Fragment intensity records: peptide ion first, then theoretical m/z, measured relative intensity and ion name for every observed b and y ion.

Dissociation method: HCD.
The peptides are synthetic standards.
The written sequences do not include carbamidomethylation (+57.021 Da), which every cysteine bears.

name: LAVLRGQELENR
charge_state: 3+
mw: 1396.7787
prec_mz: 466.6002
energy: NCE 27
peak_list:
- mz: 185.128
  intensity: 120
  ann: "b2"
- mz: 284.197
  intensity: 10
  ann: "b3"
- mz: 289.162
  intensity: 40
  ann: "y2"
- mz: 418.204
  intensity: 20
  ann: "y3"
- mz: 501.260
  intensity: 40
  ann: "y8^2"
- mz: 531.289
  intensity: 30
  ann: "y4"
- mz: 557.802
  intensity: 240
  ann: "y9^2"
- mz: 607.336
  intensity: 999
  ann: "y10^2"
- mz: 642.855
  intensity: 729
  ann: "y11^2"
- mz: 660.331
  intensity: 10
  ann: "y5"
- mz: 845.411
  intensity: 10
  ann: "y7"

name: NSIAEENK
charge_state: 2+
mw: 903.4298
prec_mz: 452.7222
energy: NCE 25
peak_list:
- mz: 147.113
  intensity: 290
  ann: "y1"
- mz: 202.082
  intensity: 300
  ann: "b2"
- mz: 261.156
  intensity: 130
  ann: "y2"
- mz: 315.166
  intensity: 190
  ann: "b3"
- mz: 352.185
  intensity: 30
  ann: "y6^2"
- mz: 386.203
  intensity: 40
  ann: "b4"
- mz: 390.198
  intensity: 70
  ann: "y3"
- mz: 395.701
  intensity: 20
  ann: "y7^2"
- mz: 519.241
  intensity: 170
  ann: "y4"
- mz: 590.278
  intensity: 999
  ann: "y5"
- mz: 703.362
  intensity: 430
  ann: "y6"
- mz: 790.394
  intensity: 100
  ann: "y7"

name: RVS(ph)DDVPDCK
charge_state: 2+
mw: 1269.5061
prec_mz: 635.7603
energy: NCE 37
peak_list:
- mz: 147.113
  intensity: 250
  ann: "y1"
- mz: 256.177
  intensity: 90
  ann: "b2"
- mz: 307.143
  intensity: 999
  ann: "y2"
- mz: 422.170
  intensity: 90
  ann: "y3"
- mz: 519.223
  intensity: 460
  ann: "y4"
- mz: 618.292
  intensity: 110
  ann: "y5"
- mz: 653.229
  intensity: 250
  ann: "b5"
- mz: 733.319
  intensity: 20
  ann: "y6"
- mz: 752.297
  intensity: 160
  ann: "b6"
- mz: 964.377
  intensity: 80
  ann: "b8"

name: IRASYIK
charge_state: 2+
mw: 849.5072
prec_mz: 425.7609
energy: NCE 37
peak_list:
- mz: 147.113
  intensity: 447
  ann: "y1"
- mz: 260.197
  intensity: 47
  ann: "y2"
- mz: 270.192
  intensity: 82
  ann: "b2"
- mz: 341.230
  intensity: 24
  ann: "b3"
- mz: 428.262
  intensity: 376
  ann: "b4"
- mz: 581.329
  intensity: 12
  ann: "y5"
- mz: 591.325
  intensity: 999
  ann: "b5"
- mz: 704.409
  intensity: 94
  ann: "b6"

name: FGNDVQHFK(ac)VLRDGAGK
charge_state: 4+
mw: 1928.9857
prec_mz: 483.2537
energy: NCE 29
peak_list:
- mz: 147.113
  intensity: 90
  ann: "y1"
- mz: 204.134
  intensity: 50
  ann: "y2"
- mz: 205.097
  intensity: 170
  ann: "b2"
- mz: 319.140
  intensity: 20
  ann: "b3"
- mz: 332.193
  intensity: 70
  ann: "y4"
- mz: 408.240
  intensity: 20
  ann: "y8^2"
- mz: 423.907
  intensity: 50
  ann: "y11^3"
- mz: 434.167
  intensity: 50
  ann: "b4"
- mz: 447.220
  intensity: 10
  ann: "y5"
- mz: 466.593
  intensity: 40
  ann: "y12^3"
- mz: 493.293
  intensity: 90
  ann: "y9^2"
- mz: 499.616
  intensity: 110
  ann: "y13^3"
- mz: 537.958
  intensity: 180
  ann: "y14^3"
- mz: 566.827
  intensity: 220
  ann: "y10^2"
- mz: 575.973
  intensity: 330
  ann: "y15^3"
- mz: 594.980
  intensity: 999
  ann: "y16^3"
- mz: 603.321
  intensity: 40
  ann: "y6"
- mz: 635.357
  intensity: 460
  ann: "y11^2"
- mz: 699.386
  intensity: 300
  ann: "y12^2"
- mz: 716.405
  intensity: 50
  ann: "y7"
- mz: 742.394
  intensity: 20
  ann: "b12^2"
- mz: 748.920
  intensity: 180
  ann: "y13^2"
- mz: 806.434
  intensity: 230
  ann: "y14^2"
- mz: 815.473
  intensity: 40
  ann: "y8"
- mz: 828.418
  intensity: 40
  ann: "b14^2"
- mz: 985.579
  intensity: 50
  ann: "y9"
- mz: 1132.647
  intensity: 40
  ann: "y10"